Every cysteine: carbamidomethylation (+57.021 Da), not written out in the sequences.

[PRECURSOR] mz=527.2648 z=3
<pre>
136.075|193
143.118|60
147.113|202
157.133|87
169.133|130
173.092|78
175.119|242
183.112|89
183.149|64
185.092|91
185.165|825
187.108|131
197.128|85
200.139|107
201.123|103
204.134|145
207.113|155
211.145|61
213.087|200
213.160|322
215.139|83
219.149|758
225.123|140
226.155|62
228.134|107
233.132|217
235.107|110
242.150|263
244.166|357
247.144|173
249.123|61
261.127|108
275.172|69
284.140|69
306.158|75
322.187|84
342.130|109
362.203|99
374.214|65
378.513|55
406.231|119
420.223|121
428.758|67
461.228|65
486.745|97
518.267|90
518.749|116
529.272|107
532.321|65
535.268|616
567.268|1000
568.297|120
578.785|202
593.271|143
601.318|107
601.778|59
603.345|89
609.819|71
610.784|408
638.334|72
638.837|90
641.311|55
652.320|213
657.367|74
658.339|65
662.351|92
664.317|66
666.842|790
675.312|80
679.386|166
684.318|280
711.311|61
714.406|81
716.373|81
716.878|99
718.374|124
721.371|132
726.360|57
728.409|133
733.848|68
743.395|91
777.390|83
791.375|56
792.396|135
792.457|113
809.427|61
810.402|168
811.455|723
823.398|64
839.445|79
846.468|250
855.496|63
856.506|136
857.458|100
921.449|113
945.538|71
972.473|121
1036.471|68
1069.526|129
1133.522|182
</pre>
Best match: IVFSPDEAKEMASR
Confidence in the match: 0.99
Calculated monoisotopic mass: 1578.7712 Da
Explained intensity: 27%
Cleavages seen: 10 of 13
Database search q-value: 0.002
Measured neutral mass: 1578.773 Da
Residues whose order the peaks leave open: E10-S13
Peak labels:
175.119	y1
593.271	y5
721.371	y6
792.396	y7
921.449	y8
461.228	y8^2
1036.471	y9
1133.522	y10
567.268	y10^2
610.784	y11^2
684.318	y12^2
733.848	y13^2
213.160	b2
601.778	y11-H2O^2
675.312	y12-H2O^2
185.165	a2
342.130	int(PDE)

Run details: The sample: organism: Pseudodiploria clivosa; material: coral nubbin (tissue with skeleton). Protein cleavage by trypsin. Spectra were acquired on Orbitrap Fusion Lumos.